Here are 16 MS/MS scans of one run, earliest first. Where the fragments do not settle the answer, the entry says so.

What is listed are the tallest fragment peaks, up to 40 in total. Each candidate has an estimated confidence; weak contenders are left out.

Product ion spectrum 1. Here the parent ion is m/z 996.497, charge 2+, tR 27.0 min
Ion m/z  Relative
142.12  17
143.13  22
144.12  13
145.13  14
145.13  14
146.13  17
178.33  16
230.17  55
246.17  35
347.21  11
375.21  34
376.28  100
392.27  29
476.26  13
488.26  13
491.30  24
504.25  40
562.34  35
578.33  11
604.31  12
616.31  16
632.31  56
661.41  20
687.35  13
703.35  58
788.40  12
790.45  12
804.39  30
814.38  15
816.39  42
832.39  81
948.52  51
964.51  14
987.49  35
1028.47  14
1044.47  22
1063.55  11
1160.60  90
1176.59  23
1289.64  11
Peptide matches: not identified
Observed mass: 1990.979 Da

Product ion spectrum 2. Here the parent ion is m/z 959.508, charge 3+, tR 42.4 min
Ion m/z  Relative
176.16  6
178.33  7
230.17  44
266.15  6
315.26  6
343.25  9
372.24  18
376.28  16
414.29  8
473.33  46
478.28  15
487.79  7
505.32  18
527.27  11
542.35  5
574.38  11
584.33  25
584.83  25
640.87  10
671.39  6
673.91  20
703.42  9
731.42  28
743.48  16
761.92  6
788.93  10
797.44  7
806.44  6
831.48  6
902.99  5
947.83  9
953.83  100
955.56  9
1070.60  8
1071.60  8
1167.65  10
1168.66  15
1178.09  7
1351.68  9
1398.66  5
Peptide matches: {"(tmt)-SK(tmt)S(ph)PDLPN(deam)ATSAPPAAQETPK(tmt) selected as M+1": "fairly high"}
Modifications: a TMT 6/10/11-plex tag on the N-terminus, a TMT 6/10/11-plex tag on K2, phosphorylation on S3, deamidation on N8 and a TMT 6/10/11-plex tag on K21
Organism: Mus musculus
Observed mass: 2875.502 Da (M+1 peak)
Annotation: [(376.28, "y1+"), (473.33, "y2+"), (574.38, "y3+"), (703.42, "y4+"), (831.48, "y5+"), (1070.60, "y8+"), (1167.65, "y9+"), (584.33, "y9++"), (527.27, "b5++"), (743.48, "b3-H3PO4+"), (372.24, "b3-H3PO4++"), (955.56, "b5-H3PO4+"), (478.28, "b5-H3PO4++"), (640.87, "b8-H3PO4++"), (266.15, "int APP"), (230.17, "intact tag"), (584.83, "y9++ isotope"), (1071.60, "y8+ isotope"), (1168.66, "y9+ isotope")]

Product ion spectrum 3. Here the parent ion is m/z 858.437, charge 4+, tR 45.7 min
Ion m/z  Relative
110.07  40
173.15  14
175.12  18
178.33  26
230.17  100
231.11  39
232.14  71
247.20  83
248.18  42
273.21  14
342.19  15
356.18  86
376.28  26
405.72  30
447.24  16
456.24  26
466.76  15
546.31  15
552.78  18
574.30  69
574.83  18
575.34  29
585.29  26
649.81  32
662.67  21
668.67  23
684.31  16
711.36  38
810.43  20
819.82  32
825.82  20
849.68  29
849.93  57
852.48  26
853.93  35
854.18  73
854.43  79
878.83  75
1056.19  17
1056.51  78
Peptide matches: no confident match
Observed mass: 3429.719 Da

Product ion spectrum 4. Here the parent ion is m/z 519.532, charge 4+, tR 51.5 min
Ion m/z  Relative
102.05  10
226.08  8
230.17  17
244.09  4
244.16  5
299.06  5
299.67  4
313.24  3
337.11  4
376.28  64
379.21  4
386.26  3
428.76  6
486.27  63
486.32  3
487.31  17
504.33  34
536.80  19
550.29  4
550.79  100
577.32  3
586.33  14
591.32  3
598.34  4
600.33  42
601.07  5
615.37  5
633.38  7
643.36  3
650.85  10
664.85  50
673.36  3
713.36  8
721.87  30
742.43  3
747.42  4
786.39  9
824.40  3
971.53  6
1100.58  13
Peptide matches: {"(tmt)-VRELEN(deam)EVENEQK(tmt)": "high"}
Modifications: a TMT 6/10/11-plex tag on the N-terminus, deamidation on N6 and a TMT 6/10/11-plex tag on K13
Organism: Mus musculus
Observed mass: 2074.099 Da
Annotation: [(376.28, "y1+"), (504.33, "y2+"), (633.38, "y3+"), (747.42, "y4+"), (428.76, "b5++"), (971.53, "b6+"), (486.27, "b6++"), (1100.58, "b7+"), (550.79, "b7++"), (600.33, "b8++"), (664.85, "b9++"), (721.87, "b10++"), (786.39, "b11++"), (486.32, "y2-H2O+"), (487.31, "y2-NH3+"), (244.16, "y2-NH3++"), (615.37, "y3-H2O+"), (591.32, "b8-H2O++"), (713.36, "b10-NH3++"), (226.08, "int EN-H2O"), (244.09, "int EN"), (102.05, "E immonium"), (230.17, "intact tag")]

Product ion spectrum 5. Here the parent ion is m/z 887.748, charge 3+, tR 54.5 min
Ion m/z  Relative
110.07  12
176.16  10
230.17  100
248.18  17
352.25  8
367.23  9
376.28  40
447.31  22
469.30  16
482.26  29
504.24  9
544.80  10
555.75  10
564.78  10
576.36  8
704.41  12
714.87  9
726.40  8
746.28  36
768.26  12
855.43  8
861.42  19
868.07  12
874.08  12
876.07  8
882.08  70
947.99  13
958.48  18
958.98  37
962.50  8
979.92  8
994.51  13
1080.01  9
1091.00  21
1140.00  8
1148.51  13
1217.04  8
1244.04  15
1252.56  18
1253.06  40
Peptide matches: {"(tmt)-HDC(mmts)DLLREQYEEEQEAK(tmt) plus a sodium ion in place of a proton (+21.982 Da), site not determined": "fairly high"}
Observed mass: 2660.222 Da
Annotation: [(376.28, "y1+"), (447.31, "y2+"), (576.36, "y3+"), (704.41, "y4+"), (958.48, "y13++"), (367.23, "b1+"), (482.26, "b2+"), (746.28, "b4+"), (564.78, "b7++"), (882.08, "precursor-NH3+++"), (110.07, "H immonium"), (230.17, "intact tag"), (958.98, "y13++ isotope")]

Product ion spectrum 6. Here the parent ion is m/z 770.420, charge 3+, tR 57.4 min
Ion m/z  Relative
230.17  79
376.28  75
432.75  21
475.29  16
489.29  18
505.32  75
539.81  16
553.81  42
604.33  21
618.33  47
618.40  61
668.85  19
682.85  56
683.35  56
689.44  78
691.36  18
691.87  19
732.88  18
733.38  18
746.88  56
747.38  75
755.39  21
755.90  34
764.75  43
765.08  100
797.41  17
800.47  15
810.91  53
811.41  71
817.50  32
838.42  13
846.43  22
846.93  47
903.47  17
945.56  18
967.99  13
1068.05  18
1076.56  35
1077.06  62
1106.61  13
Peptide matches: {"(tmt)-C(mmts)K(tmt)QLEEEQQALQ(deam)K(tmt)": "high"}
Modifications: a TMT 6/10/11-plex tag on the N-terminus, methylthio (MMTS) blocking on C1, a TMT 6/10/11-plex tag on K2, deamidation on Q12 and a TMT 6/10/11-plex tag on K13
Organism: Mus musculus
Observed mass: 2308.238 Da
Annotation: [(376.28, "y1+"), (505.32, "y2+"), (618.40, "y3+"), (689.44, "y4+"), (817.50, "y5+"), (945.56, "y6+"), (432.75, "b3++"), (489.29, "b4++"), (1106.61, "b5+"), (553.81, "b5++"), (618.33, "b6++"), (682.85, "b7++"), (746.88, "b8++"), (810.91, "b9++"), (846.43, "b10++"), (800.47, "y5-NH3+"), (764.75, "precursor-NH3+++"), (230.17, "intact tag"), (683.35, "b7++ isotope"), (747.38, "b8++ isotope"), (765.08, "precursor-NH3+++ isotope"), (811.41, "b9++ isotope")]

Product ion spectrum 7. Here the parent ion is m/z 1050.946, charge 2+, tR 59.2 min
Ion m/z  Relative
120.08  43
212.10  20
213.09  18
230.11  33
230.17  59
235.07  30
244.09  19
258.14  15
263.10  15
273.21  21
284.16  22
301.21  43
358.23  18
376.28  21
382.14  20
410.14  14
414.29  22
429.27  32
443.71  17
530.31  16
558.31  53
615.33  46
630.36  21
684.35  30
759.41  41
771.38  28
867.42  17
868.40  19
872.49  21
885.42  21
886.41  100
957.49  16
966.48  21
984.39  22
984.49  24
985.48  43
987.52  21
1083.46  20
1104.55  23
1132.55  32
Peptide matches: {"(tmt)-AGAEGS(ph)SNVFSM(ox)FDQTQ": "very low", "(tmt)-AGAEGSSNVFSM(ox)FDQT(ph)Q": "very low", "(tmt)-AGAEGSS(ph)NVFSM(ox)FDQTQ": "very low", "(tmt)-AGAEGSSNVFS(ph)M(ox)FDQTQ": "very low"}
The site of the modification is ambiguous.
Observed mass: 2099.877 Da
Annotation, assuming the first: [(301.21, "b1+"), (358.23, "b2+"), (429.27, "b3+"), (558.31, "b4+"), (615.33, "b5+"), (230.11, "y2-H2O+"), (684.35, "b6-H3PO4+"), (771.38, "b7-H3PO4+"), (885.42, "b8-H3PO4+"), (984.49, "b9-H3PO4+"), (273.21, "a1+"), (530.31, "a4+"), (382.14, "int FSM(ox)"), (410.14, "int M(ox)FD"), (120.08, "F immonium"), (230.17, "intact tag")]

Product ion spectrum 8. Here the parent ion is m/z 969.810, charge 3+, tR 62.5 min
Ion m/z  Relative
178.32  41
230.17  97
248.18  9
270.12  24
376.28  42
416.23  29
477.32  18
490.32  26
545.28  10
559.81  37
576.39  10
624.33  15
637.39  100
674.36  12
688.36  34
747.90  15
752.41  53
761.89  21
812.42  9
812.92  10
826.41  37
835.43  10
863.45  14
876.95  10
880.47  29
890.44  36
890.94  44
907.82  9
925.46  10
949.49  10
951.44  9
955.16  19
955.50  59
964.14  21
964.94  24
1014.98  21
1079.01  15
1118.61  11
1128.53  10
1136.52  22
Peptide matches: {"(tmt)-ADETK(tmt)DEQFEQC(mmts)VQN(deam)FNK(tmt)": "high"}
Modifications: a TMT 6/10/11-plex tag on the N-terminus, a TMT 6/10/11-plex tag on K5, methylthio (MMTS) blocking on C12, deamidation on N15 and a TMT 6/10/11-plex tag on K18
Organism: Mus musculus
Observed mass: 2906.408 Da
Annotation: [(376.28, "y1+"), (490.32, "y2+"), (637.39, "y3+"), (752.41, "y4+"), (880.47, "y5+"), (1128.53, "y7+"), (416.23, "b2+"), (545.28, "b3+"), (1118.61, "b6+"), (559.81, "b6++"), (624.33, "b7++"), (688.36, "b8++"), (761.89, "b9++"), (826.41, "b10++"), (890.44, "b11++"), (964.94, "b12++"), (863.45, "y5-NH3+"), (964.14, "precursor-NH3+++"), (230.17, "intact tag"), (890.94, "b11++ isotope")]

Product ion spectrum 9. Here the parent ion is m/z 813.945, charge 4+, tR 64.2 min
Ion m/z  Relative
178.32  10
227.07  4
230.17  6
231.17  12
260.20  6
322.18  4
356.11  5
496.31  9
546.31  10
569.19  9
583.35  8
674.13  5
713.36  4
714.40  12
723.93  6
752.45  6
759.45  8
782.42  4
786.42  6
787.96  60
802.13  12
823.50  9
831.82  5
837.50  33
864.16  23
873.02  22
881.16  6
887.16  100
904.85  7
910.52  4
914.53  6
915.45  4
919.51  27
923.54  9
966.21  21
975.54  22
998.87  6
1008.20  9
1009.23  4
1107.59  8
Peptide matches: {"(tmt)-TTGGPAPVVRPAIAGVATTTSLRADS(ph)PPAVI": "medium", "(tmt)-TTGGPAPVVRPAIAGVATTTS(ph)LRADSPPAVI": "very low"}
The site of the modification is ambiguous.
Observed mass: 3251.751 Da
Annotation, assuming the first: [(231.17, "y2+"), (496.31, "y5+"), (546.31, "b4+"), (714.40, "b6+"), (910.52, "b8+"), (583.35, "b10++"), (723.93, "b13++"), (759.45, "b14++"), (787.96, "b15++"), (837.50, "b16++"), (873.02, "b17++"), (923.54, "b18++"), (802.13, "b23+++"), (864.16, "b25+++"), (1008.20, "b29+++"), (914.53, "b18-H2O++"), (230.17, "intact tag")]

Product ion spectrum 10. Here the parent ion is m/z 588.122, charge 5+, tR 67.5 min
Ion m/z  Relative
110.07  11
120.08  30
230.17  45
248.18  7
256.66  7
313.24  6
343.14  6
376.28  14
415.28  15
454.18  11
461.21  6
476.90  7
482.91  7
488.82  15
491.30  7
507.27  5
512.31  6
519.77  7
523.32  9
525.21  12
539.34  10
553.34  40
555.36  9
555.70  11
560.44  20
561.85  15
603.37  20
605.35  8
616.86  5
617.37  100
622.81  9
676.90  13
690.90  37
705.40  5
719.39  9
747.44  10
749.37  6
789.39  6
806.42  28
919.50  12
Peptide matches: {"(tmt)-K(tmt)IEFEQFLPMMQAIS(ph)NN(deam)K(tmt)": "medium"}
Observed mass: 2935.574 Da
Annotation: [(376.28, "y1+"), (491.30, "y2+"), (605.35, "y3+"), (415.28, "b3++"), (488.82, "b4++"), (553.34, "b5++"), (617.37, "b6++"), (690.90, "b7++"), (747.44, "b8++"), (120.08, "F immonium"), (230.17, "intact tag")]

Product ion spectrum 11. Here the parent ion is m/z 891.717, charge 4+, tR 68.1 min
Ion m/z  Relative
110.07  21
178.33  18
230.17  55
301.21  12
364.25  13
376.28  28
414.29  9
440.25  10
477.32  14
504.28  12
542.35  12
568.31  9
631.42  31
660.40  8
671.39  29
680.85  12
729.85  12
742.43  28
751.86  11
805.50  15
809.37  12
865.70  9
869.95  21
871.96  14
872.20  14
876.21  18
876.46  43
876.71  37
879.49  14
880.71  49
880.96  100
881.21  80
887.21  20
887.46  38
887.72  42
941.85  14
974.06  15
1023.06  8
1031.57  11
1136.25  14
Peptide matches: no reliable match
Observed mass: 3562.839 Da

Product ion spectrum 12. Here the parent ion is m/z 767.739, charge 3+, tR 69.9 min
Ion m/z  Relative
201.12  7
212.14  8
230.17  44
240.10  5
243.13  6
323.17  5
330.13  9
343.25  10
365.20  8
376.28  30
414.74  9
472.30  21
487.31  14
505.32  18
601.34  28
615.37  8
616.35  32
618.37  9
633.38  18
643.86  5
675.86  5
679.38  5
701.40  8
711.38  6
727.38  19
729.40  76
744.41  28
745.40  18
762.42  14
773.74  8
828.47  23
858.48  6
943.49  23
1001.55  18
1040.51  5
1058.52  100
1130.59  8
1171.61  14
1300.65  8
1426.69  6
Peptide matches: {"(tmt)-LEQ(-nh3)QVDDLEGSLEQEK(tmt)": "very low", "(tmt)-LEQQ(-nh3)VDDLEGSLEQEK(tmt)": "very low"}
The site of the modification is ambiguous.
Observed mass: 2300.195 Da
Annotation, assuming the first: [(376.28, "y1+"), (505.32, "y2+"), (633.38, "y3+"), (762.42, "y4+"), (343.25, "b1+"), (472.30, "b2+"), (711.38, "b4+"), (1040.51, "b7+"), (1426.69, "b11+"), (487.31, "y2-H2O+"), (615.37, "y3-H2O+"), (616.35, "y3-NH3+"), (744.41, "y4-H2O+"), (745.40, "y4-NH3+"), (858.48, "y5-NH3+"), (1001.55, "y7-H2O+"), (1130.59, "y8-H2O+"), (330.13, "int VDD"), (230.17, "intact tag")]

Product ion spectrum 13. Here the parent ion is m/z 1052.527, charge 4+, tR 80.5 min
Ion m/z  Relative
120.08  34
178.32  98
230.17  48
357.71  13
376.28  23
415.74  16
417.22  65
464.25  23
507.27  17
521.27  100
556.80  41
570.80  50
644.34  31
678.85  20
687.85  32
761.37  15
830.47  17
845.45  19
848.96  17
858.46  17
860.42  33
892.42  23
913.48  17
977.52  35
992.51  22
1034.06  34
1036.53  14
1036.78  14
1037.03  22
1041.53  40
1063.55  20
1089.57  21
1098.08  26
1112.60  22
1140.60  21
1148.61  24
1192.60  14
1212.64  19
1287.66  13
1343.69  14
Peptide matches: {"(tmt)-RAGAEGSS(-h2o)NVFSM(ox)FDQTQIQEFK(tmt)EAFTVIDQNR": "medium", "(tmt)-RAGAEGS(-h2o)SNVFSM(ox)FDQTQIQEFK(tmt)EAFTVIDQNR": "very low"}
The site of the modification is ambiguous.
Organism: Mus musculus
Observed mass: 4206.079 Da
Annotation, assuming the first: [(417.22, "y3+"), (845.45, "y7+"), (992.51, "y8+"), (1063.55, "y9+"), (1192.60, "y10+"), (848.96, "y12++"), (913.48, "y13++"), (977.52, "y14++"), (1034.06, "y15++"), (1098.08, "y16++"), (1148.61, "y17++"), (1212.64, "y18++"), (1343.69, "y20++"), (357.71, "b5++"), (858.46, "b7+"), (464.25, "b8++"), (1041.53, "b9+"), (521.27, "b9++"), (1140.60, "b10+"), (570.80, "b10++"), (1287.66, "b11+"), (644.34, "b11++"), (687.85, "b12++"), (761.37, "b13++"), (892.42, "b15++"), (1089.57, "y16-NH3++"), (678.85, "b12-H2O++"), (830.47, "a7+"), (1112.60, "a10+"), (1036.53, "precursor-CH4SO++++"), (120.08, "F immonium"), (230.17, "intact tag"), (1036.78, "precursor-CH4SO++++ isotope"), (1037.03, "precursor-CH4SO++++ 2nd isotope")]

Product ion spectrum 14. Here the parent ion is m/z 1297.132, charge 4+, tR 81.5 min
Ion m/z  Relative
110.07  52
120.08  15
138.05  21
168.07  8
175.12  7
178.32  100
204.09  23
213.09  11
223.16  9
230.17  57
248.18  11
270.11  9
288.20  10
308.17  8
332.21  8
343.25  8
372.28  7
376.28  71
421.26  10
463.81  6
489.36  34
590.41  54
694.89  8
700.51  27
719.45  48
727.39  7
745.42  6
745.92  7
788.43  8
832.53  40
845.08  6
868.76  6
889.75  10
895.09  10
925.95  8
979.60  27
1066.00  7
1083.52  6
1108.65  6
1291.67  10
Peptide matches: {"(tmt)-LK(tmt)PES(ph)MYETWEDDLDGIHIVAFAEEADPDGYEFLETLK(tmt) selected as M+2": "low", "(tmt)-LK(tmt)PESMYET(ph)WEDDLDGIHIVAFAEEADPDGYEFLETLK(tmt) selected as M+2": "very low", "(tmt)-LK(tmt)PESMY(ph)ETWEDDLDGIHIVAFAEEADPDGYEFLETLK(tmt) selected as M+2": "very low"}
The site of the modification is ambiguous.
Organism: Mus musculus
Observed mass: 5184.499 Da (M+2 peak)
Annotation, assuming the first: [(376.28, "y1+"), (489.36, "y2+"), (590.41, "y3+"), (719.45, "y4+"), (832.53, "y5+"), (979.60, "y6+"), (1108.65, "y7+"), (343.25, "b1+"), (700.51, "b2+"), (463.81, "b4++"), (213.09, "int DP"), (270.11, "int PDG"), (308.17, "int GIH"), (421.26, "int GIHI"), (110.07, "H immonium"), (120.08, "F immonium"), (230.17, "intact tag")]

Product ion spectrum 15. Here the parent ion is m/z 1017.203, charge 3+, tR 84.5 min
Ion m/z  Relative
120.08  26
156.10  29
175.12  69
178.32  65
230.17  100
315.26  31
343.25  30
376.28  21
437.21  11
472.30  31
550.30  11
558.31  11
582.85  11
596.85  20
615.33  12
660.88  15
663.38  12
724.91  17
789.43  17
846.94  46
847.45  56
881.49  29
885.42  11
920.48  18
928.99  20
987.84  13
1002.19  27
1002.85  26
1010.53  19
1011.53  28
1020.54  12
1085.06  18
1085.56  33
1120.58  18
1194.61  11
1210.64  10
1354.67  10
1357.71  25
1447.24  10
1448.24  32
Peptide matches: {"(tmt)-IEFSK(tmt)EQQEDFK(lac)EAFLLFDR": "medium"}
Observed mass: 3048.587 Da
Annotation: [(175.12, "y1+"), (437.21, "y3+"), (550.30, "y4+"), (663.38, "y5+"), (881.49, "y7+"), (1010.53, "y8+"), (1210.64, "y9+"), (1357.71, "y10+"), (343.25, "b1+"), (472.30, "b2+"), (596.85, "b6++"), (660.88, "b7++"), (724.91, "b8++"), (789.43, "b9++"), (846.94, "b10++"), (920.48, "b11++"), (1020.54, "b12++"), (1085.06, "b13++"), (1120.58, "b14++"), (315.26, "a1+"), (1011.53, "precursor-NH3+++"), (120.08, "F immonium"), (230.17, "intact tag"), (847.45, "b10++ isotope"), (1085.56, "b13++ isotope")]

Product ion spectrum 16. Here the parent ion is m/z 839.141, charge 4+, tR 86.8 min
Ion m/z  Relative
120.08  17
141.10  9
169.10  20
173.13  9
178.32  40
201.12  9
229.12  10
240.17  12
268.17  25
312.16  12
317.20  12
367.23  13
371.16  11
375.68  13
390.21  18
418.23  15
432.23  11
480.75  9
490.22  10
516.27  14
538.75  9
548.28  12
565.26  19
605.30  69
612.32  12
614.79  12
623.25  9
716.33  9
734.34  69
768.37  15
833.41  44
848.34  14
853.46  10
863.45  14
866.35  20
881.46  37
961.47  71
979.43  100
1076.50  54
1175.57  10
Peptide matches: {"(tmt)-SPSQSSLPAVVVETFS(ph)AT(ph)VN(deam)GAVEGSAGTGR selected as M+1": "medium", "(tmt)-SPS(ph)QSS(ph)LPAVVVETFSATVNGAVEGSAGTGR selected as M+2": "very low"}
Observed mass: 3352.535 Da (M+1 peak)
Annotation, assuming the first: [(390.21, "y4+"), (548.28, "y6+"), (605.30, "y7+"), (734.34, "y8+"), (833.41, "y9+"), (961.47, "y11+"), (1076.50, "y12+"), (538.75, "y12++"), (1175.57, "y13+"), (317.20, "b1+"), (716.33, "y8-H2O+"), (612.32, "b4-NH3+"), (141.10, "int PA-CO"), (169.10, "int PA"), (173.13, "int SL-CO"), (201.12, "int SL"), (229.12, "int VE"), (268.17, "int PAV"), (367.23, "int PAVV"), (120.08, "F immonium")]

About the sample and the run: The sample analysed here came from Mus musculus. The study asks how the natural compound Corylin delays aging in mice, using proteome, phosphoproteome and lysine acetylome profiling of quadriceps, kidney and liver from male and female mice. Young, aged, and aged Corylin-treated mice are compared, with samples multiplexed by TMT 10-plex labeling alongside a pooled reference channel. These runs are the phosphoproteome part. Recorded for this sample: strain: C57BL/6J; material: quadriceps muscle; extract: TiO2 phosphopeptide enrichment (acetyl-lysine flow-through); sex: male; mixed groups: young, aged, aged + Corylin, pooled reference. Peptides were generated by digestion with trypsin. Spectrometer: Orbitrap Fusion Lumos.